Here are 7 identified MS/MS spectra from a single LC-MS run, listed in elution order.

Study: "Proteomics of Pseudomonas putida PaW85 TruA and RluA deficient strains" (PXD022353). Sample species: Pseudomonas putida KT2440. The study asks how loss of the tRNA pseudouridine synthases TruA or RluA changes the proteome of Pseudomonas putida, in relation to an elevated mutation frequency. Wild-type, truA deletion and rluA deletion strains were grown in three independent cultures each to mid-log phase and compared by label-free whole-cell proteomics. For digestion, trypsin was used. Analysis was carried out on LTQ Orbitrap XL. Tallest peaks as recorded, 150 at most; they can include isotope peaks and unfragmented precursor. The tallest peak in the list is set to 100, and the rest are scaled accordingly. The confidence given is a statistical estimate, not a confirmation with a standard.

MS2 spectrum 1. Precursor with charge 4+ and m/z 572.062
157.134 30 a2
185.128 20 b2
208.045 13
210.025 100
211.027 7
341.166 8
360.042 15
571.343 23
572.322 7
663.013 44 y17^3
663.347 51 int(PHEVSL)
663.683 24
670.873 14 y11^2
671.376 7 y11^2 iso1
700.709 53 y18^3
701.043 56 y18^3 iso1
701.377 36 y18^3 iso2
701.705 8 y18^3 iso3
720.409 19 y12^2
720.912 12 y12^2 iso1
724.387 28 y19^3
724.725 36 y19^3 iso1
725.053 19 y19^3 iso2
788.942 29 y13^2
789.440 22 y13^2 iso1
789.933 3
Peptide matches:
1) LALSEGHHVLFRPHEVSLSR isolated at M+1: fairly high, 90%
Calculated monoisotopic mass: 2283.2236 Da
Matched intensity: 71%
Source protein: Sulfate/thiosulfate import ATP-binding protein CysA (cysA, Q88CL2)
Protein's organism: Pseudomonas putida

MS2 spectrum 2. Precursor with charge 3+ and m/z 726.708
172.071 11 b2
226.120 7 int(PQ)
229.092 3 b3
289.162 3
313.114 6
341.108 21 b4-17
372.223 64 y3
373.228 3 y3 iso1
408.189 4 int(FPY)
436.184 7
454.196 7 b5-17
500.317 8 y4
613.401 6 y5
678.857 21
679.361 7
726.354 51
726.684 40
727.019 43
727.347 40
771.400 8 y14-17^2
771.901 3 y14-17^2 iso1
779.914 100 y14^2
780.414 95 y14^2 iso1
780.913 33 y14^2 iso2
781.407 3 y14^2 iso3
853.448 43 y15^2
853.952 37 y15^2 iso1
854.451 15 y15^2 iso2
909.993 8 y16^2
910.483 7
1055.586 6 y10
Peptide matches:
1) GNGELFPYDKGDGNVIKPQK isolated at M+2: fairly high, 90%
Calculated monoisotopic mass: 2175.0960 Da
Matched intensity: 68%
Source protein: Acetolactate synthase (ilvI, Q88DY8)
Protein's organism: Pseudomonas putida

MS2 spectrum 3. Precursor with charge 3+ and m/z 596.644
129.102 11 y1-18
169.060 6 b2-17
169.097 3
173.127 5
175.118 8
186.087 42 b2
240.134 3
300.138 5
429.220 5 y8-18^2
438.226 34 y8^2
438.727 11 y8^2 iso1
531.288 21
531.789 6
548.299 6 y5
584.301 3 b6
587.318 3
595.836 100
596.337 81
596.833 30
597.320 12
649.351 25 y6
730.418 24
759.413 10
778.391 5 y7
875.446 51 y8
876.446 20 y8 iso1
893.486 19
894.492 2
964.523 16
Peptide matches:
1) ANVDLALTNPETSSVQK isolated at M+1: fairly high, 90%
Calculated monoisotopic mass: 1785.9109 Da
Matched intensity: 39%
Source protein: Acetyl-coenzyme A synthetase 1 (acsA1, Q88EH6)
Protein's organism: Pseudomonas putida

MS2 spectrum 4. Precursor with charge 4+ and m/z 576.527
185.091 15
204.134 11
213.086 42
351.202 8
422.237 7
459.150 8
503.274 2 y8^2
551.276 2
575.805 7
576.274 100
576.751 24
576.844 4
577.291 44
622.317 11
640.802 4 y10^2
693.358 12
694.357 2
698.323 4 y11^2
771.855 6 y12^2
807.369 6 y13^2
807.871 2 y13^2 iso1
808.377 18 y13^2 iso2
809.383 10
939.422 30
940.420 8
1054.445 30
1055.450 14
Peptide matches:
1) GSGVHHIAFDC(cam)DDIFREVAR isolated at M+2: fairly high, 90%
Calculated monoisotopic mass: 2300.0756 Da
Matched intensity: 10%
Source protein: 3-dehydroshikimate dehydratase (quiC1, Q88JU3)
Protein's organism: Pseudomonas putida

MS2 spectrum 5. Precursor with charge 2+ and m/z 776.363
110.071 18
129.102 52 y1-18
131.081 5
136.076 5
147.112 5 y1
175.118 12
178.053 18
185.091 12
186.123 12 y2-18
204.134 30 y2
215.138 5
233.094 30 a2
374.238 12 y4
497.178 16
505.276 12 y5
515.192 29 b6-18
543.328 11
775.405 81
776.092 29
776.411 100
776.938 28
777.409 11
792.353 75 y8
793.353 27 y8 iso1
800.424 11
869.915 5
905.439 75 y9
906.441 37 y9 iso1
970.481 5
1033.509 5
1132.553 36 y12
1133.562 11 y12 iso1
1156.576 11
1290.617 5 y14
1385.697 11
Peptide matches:
1) EMGTGGILGDDMGLGK isolated at M+1: high, 99%
Calculated monoisotopic mass: 1549.7116 Da
Matched intensity: 53%
Source protein: Helicase SNF2/RAD54 family (PP_2146, Q88KZ3)
Protein's organism: Pseudomonas putida

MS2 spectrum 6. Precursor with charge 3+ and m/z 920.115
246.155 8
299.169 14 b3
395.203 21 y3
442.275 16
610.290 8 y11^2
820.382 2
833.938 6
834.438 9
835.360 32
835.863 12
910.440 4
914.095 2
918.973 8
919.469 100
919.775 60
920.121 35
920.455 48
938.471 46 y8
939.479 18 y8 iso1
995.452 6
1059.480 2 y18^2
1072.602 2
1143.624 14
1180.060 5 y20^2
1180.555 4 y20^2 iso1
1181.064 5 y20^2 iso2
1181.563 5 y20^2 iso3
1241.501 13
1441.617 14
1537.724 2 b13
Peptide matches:
1) IGQVLQEHC(cam)LMLDGSHPLAFDYGR isolated at M+2: fairly high, 90%
Calculated monoisotopic mass: 2755.3210 Da
Matched intensity: 25%
Source protein: L-serine dehydratase (tdcG-III, Q88I57)
Protein's organism: Pseudomonas putida

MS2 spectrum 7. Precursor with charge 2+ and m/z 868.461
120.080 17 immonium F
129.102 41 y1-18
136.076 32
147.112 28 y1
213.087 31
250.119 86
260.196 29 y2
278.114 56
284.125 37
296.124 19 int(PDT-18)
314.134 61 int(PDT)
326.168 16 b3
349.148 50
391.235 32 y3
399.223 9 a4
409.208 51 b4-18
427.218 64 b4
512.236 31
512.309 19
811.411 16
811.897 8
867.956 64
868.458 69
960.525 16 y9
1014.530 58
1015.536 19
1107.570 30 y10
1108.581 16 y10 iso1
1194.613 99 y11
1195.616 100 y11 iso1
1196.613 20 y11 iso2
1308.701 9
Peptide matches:
1) LPDTISFEQAAAVMLK isolated at M+2: high, 98%
Calculated monoisotopic mass: 1732.9070 Da
Matched intensity: 53%
Source protein: NADPH:quinone reductase (qor-I, Q88RQ7)
Protein's organism: Pseudomonas putida